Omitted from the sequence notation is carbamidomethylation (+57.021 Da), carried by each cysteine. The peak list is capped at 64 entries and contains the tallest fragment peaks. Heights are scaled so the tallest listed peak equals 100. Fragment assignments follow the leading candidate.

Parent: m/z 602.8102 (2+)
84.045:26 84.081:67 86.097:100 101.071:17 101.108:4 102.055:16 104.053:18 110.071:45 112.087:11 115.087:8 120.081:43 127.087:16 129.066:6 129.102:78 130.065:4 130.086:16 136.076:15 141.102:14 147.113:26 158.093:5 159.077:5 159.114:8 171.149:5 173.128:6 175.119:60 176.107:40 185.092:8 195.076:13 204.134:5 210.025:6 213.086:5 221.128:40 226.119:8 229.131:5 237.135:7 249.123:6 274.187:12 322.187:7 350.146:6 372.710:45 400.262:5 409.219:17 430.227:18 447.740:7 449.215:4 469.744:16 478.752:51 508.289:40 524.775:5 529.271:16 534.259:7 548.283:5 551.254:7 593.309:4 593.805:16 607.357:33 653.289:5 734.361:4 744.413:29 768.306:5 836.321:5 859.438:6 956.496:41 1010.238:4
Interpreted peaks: 110.071: imm H; 112.087: imm R-NH3; 120.081: imm F; 136.076: imm Y; 158.093: y1-NH3; 175.119: y1; 185.092: PD-CO internal; 213.086: PD internal; 221.128: a2; 229.131: y2-NH3; 237.135: HV internal; 249.123: b2; 350.146: PDH internal; 372.710: y6^2+; 409.219: y3; 430.227: y7^2+; 449.215: PDHV internal; 469.744: y8-H2O^2+; 478.752: y8^2+; 508.289: y4; 529.271: y9^2+; 548.283: PDHVV internal; 593.805: precursor-H2O^2+; 607.357: y5; 744.413: y6; 859.438: y7; 956.496: y8
Match: FTPDHVVYAR - 0.99
Monoisotopic mass: 1203.6037 Da | Precursor error: +1.8 ppm | Protein match: Caveolae-associated protein 1 (CAVIN1, Q6NZI2) | Protein's organism: Homo sapiens

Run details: Source species: Homo sapiens. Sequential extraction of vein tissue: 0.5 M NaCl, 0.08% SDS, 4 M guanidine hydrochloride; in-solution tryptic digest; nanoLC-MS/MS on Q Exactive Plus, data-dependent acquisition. Sample conditions: material: saphenous vein tissue; clinical group: normal saphenous vein; extract: 4 M guanidine hydrochloride extract. MS2 fragmentation method: HCD.